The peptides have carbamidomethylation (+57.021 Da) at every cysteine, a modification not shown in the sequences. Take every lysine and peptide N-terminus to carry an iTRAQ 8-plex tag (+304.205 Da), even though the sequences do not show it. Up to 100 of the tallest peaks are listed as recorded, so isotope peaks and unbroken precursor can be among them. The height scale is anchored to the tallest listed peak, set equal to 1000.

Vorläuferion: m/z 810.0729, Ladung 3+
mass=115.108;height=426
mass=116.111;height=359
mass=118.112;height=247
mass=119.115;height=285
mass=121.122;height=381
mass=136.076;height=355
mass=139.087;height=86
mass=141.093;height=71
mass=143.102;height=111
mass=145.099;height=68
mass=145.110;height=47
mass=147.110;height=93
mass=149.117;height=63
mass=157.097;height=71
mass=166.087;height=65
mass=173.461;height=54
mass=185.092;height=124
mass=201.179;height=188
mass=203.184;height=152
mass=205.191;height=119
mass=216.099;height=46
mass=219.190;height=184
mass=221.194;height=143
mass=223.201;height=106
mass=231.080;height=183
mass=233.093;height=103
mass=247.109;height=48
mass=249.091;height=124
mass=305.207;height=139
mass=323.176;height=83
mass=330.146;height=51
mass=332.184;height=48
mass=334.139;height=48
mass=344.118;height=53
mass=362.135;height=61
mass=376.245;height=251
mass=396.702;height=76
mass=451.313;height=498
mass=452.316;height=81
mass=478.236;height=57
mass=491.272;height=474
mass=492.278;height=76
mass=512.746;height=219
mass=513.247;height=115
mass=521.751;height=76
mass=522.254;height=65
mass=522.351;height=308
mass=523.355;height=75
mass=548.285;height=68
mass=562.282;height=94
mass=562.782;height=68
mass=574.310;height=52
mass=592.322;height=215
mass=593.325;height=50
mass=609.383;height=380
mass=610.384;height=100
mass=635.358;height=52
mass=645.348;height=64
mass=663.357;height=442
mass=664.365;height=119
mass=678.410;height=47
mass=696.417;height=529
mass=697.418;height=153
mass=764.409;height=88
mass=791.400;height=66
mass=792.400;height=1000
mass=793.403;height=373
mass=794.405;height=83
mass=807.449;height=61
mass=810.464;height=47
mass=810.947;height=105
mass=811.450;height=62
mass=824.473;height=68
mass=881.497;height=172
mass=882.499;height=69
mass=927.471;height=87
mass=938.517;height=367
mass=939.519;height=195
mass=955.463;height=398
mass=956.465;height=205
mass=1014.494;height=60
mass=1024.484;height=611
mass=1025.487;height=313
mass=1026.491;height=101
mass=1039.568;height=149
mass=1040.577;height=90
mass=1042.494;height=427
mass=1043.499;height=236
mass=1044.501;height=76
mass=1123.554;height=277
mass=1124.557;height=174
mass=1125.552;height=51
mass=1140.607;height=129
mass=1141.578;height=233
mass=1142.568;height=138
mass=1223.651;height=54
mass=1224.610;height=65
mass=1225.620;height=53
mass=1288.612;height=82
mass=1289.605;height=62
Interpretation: ADTAEYSVM(ox)TTGGQSSAK
Probability: 99%
Chemical formula: C87[13C]14H166N26[15N]2O38S; Calculated mass: 2427.2049 Da; Bond coverage: 16 of 17; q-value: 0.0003; Precursor neutral mass: 2427.197 Da
Ions assigned: y(1) 451.313, y(2) 522.351, y(3) 609.383, y(4) 696.417, y(5) 824.473, y(6) 881.497, y(7) 938.517, y(8) 1039.568, y(9) 1140.607, b(1) 376.245, b(2) 491.272, b(3) 592.322, b(4) 663.357, b(5) 792.400, b(6) 955.463, b(7) 1042.494, b(9) 1288.612, y(4)-H2O 678.410, y(5)-NH3 807.449, y(10)-CH4SO 1223.651, b(3)-H2O 574.310, b(4)-H2O 645.348, b(7)-H2O 1024.484, b(8)-H2O 1123.554, a(4) 635.358, a(5) 764.409, a(6) 927.471, a(7) 1014.494, internal-QS 216.099, internal-M(ox)T-H2O 231.080, internal-VM(ox) 247.109, internal-M(ox)T 249.091, internal-SVM(ox) 334.139, immonium Y 136.076, reporter ion 115.108, reporter ion 116.111, reporter ion 118.112, reporter ion 119.115, reporter ion 121.122, y(1) M+1 452.316, b(2) M+1 492.278, y(2) M+1 523.355, b(3) M+1 593.325, y(3) M+1 610.384, b(4) M+1 664.365, y(4) M+1 697.418, b(5) M+1 793.403, b(5) M+2 794.405, y(6) M+1 882.499, y(7) M+1 939.519, b(6) M+1 956.465, b(7)-H2O M+1 1025.487, b(7)-H2O M+2 1026.491, y(8) M+1 1040.577, b(7) M+1 1043.499, b(7) M+2 1044.501, b(8)-H2O M+1 1124.557, b(8)-H2O M+2 1125.552, b(9) M+1 1289.605

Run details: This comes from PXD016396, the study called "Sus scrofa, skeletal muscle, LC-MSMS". The sample is from Sus scrofa domesticus. Recorded for this sample: run type: fraction series; strain: Duroc x Landrace x Large White crossbred; material: longissimus dorsi skeletal muscle; multiplexed diets: control (1.31% lysine), lysine deficiency (0.83% lysine), lysine rescue, pooled reference; fraction: 8. Proteins were subjected to digestion with trypsin. Data were collected with HCD fragmentation on Orbitrap Fusion.